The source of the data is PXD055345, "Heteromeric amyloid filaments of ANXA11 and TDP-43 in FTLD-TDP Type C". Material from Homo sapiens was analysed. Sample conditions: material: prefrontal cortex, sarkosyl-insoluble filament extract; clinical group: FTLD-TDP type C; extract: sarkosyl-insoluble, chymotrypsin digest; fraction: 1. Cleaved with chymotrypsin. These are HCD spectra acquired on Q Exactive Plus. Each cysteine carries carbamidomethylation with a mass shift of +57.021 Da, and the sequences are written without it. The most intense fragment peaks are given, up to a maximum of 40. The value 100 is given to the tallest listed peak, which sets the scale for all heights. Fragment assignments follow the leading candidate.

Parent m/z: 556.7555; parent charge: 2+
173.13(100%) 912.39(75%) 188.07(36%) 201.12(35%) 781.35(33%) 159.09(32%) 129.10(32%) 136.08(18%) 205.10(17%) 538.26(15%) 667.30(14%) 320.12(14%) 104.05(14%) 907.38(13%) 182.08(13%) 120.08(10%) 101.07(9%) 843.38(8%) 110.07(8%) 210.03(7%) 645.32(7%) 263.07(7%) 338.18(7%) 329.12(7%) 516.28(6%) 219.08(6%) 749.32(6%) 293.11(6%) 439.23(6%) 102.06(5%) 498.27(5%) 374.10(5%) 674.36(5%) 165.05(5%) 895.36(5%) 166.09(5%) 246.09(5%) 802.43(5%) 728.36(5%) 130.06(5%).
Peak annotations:
y1 182.08
y2 338.18
y4 538.26
y5 667.30
y6 781.35
y7 912.39
b2 201.12
y7-NH3 895.36
a2 173.13
internal-MN 246.09
imm E 102.06
imm M 104.05
imm Y 136.08
Shortlist:
1. TVMNEAERY (confidence 99%)
Molecular formula: C46H73N13O17S
Intensity explained: 55%
Neutral mass: 1111.496 Da
Order not shown by the fragments: T1-V2, A6-E7